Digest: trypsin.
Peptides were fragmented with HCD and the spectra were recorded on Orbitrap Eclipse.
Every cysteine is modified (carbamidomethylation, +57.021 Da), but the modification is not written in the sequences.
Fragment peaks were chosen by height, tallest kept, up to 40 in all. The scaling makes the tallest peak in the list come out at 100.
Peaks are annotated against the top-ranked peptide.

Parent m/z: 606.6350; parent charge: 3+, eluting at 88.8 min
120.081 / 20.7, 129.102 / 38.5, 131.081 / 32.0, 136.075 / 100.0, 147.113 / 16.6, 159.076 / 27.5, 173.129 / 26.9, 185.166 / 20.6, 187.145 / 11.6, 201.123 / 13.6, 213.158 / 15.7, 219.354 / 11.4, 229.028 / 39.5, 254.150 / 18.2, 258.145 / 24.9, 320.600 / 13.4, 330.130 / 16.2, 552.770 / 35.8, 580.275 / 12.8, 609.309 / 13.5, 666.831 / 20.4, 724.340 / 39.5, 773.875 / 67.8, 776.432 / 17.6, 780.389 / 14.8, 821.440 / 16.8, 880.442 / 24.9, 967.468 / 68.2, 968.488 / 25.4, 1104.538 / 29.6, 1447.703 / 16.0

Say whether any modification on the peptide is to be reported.
No, none to report.

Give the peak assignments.
147.113 -> y1 +K | 880.442 -> y7 | 967.468 -> y8 +S | 1104.538 -> y9 +H | 552.770 -> y9(2+) | 609.309 -> y10(2+) +I | 666.831 -> y11(2+) +D | 724.340 -> y12(2+) +D | 773.875 -> y13(2+) +V | 159.076 -> b2 +AS | 129.102 -> y1-18 | 258.145 -> y2-17 | 254.150 -> b3-18 | 131.081 -> a2 | 173.129 -> internal SI-28 | 185.166 -> internal IV-28 | 201.123 -> internal SI | 213.158 -> internal IV | 330.130 -> internal VDD | 120.081 -> immonium F

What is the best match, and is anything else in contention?
ASIVDDIHSTFDELQK
Confidence: 99%

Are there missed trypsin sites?
None present.

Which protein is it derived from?
Tripartite motif-containing protein 2 (TRIM2, Q9C040), residues 198 to 213.

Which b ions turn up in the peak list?
b2.

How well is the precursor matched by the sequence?
With a calculated m/z of 606.6354, the error comes to -0.6 ppm.